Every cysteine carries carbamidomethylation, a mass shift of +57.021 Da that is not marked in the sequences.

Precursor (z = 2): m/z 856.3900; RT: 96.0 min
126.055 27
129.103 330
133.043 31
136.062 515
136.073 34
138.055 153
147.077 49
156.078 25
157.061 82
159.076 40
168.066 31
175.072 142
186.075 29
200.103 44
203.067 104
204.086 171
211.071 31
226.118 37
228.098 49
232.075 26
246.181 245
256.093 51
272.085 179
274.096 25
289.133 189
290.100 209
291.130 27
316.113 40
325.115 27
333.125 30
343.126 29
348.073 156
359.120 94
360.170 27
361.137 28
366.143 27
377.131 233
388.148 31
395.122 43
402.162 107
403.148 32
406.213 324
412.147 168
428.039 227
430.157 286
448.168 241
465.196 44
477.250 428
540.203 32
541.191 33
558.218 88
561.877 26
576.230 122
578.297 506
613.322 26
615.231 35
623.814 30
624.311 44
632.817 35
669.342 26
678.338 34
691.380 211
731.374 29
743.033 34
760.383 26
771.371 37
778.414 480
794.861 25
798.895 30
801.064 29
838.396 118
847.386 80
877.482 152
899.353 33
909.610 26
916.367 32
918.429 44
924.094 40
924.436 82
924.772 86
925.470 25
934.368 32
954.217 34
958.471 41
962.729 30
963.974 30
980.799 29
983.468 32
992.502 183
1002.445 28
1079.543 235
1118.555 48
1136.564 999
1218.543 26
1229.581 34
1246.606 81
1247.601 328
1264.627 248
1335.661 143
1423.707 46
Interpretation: SSDSAQGSDVSLTACKV, fairly confident, 90%
Modifications: only the fixed ones
Formula: C67H114N20O30S
Calculated monoisotopic mass: 1710.7730 Da
Cleavages seen: 14 of 16
From protein: HLA class I histocompatibility antigen, A alpha chain (HLA-A, P04439)
Residues: 349-365
Protein's organism: Homo sapiens
Order not shown by the fragments: K16-V17
Marked peaks: 133.043 immonium C(cam) | 147.077 a2 | 157.061 b2-H2O | 159.076 internal SA | 175.072 b2 | 200.103 internal AQ | 203.067 internal SD | 232.075 internal AC | 246.181 y2 | 272.085 b3-H2O | 289.133 internal CK | 290.100 b3 | 333.125 internal TAC | 359.120 b4-H2O | 360.170 internal ACK | 361.137 internal SDSA | 377.131 b4 | 388.148 internal QGSD | 402.162 internal DSAQ | 406.213 y3 | 430.157 b5-H2O | 448.168 b5 | 477.250 y4 | 558.218 b6-H2O | 576.230 b6 | 578.297 y5 | 623.814 y12-H2O^2 | 624.311 y12-H2O^2 M+1 | 632.817 y12^2 | 691.380 y6 | 778.414 y7 | 847.386 p-H2O^2 | 877.482 y8 | 916.367 b10-H2O | 934.368 b10 | 992.502 y9 | 1079.543 y10 | 1118.555 y11-H2O | 1136.564 y11 | 1246.606 y12-H2O | 1247.601 y12-NH3 | 1264.627 y12 | 1335.661 y13

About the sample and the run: The sample was obtained from Homo sapiens. Sample details: material: glioblastoma cell line cells. Note that fragmentation was by HCD.